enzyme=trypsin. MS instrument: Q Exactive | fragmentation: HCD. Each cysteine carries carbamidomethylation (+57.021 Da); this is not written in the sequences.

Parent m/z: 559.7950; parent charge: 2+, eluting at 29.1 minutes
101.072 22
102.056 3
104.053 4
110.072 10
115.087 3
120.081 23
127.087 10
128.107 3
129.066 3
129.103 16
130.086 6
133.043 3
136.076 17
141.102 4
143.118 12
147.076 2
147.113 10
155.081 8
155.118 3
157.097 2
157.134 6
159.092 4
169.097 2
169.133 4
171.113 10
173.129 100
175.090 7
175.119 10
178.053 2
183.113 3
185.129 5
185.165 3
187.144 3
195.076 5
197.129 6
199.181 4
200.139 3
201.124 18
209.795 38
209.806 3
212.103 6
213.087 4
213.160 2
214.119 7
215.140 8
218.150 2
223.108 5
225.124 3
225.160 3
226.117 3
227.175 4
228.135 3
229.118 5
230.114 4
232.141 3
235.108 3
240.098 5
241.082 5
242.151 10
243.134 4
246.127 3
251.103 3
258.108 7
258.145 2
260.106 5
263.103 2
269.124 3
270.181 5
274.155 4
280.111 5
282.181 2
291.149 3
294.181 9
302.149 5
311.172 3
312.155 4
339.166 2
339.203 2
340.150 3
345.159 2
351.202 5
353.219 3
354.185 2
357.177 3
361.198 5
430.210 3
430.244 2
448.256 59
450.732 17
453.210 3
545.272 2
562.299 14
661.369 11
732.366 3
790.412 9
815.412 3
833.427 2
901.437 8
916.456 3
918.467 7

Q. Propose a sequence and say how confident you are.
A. SLQEVNPGFK [secure, 99%]

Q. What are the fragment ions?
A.
173.13  a2
448.26  y4
120.08  imm. F
101.07  imm. Q
201.12  b2
450.73  y8-H2O^2+
129.10  y1-H2O
562.30  y5
661.37  y6
147.11  y1
127.09  int PG-CO
242.15  int LQ
294.18  y2
790.41  y7
901.44  y8-NH3
155.08  int PG
214.12  int VN
918.47  y8
258.11  int QE
212.10  int NP
130.09  y1-NH3
351.20  y3
229.12  int EV
302.15  int PGF
240.10  int QE-H2O
230.11  int QE-CO
312.16  b3-NH3
311.17  b3-H2O
183.11  b2-H2O
269.12  int NPG
357.18  int QEV
102.06  imm. E
430.24  y4-H2O
545.27  y5-NH3
339.17  int QEV-H2O